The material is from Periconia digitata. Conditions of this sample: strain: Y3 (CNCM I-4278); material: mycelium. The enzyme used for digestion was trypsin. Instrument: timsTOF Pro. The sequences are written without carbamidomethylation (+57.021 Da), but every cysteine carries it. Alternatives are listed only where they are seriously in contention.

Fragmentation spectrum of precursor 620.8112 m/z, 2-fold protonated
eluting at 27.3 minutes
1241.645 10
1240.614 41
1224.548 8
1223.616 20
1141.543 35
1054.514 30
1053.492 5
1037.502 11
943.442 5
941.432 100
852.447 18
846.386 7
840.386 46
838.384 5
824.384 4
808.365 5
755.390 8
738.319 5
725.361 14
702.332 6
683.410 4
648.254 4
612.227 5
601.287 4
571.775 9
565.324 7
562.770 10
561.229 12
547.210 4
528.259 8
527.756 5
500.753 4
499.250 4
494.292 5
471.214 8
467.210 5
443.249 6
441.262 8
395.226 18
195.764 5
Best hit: VSLTDCAVFTK
Match confidence: high, 99%
Modifications: only the fixed ones
Chemical formula: C54H89N13O18S
Calculated monoisotopic mass: 1239.6169 Da
Intensity explained: 65%
Bond coverage: 8 of 10
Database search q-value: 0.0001
Protein: FACT complex subunit (PDIGIT_LOCUS9132, A0A9W4UJA0)
Observed mass: 1239.608 Da
Order not fixed by the main ion series: F9-K11
Annotated peaks:
y3 395.226
y8(2+) 471.214
y4 494.292
y9(2+) 527.756
y10-NH3(2+) 562.770
y5 565.324
y6 725.361
y7 840.386
b8 846.386
y8 941.432
y9-NH3 1037.502
y9 1054.514
y10 1141.543
precursor 1240.614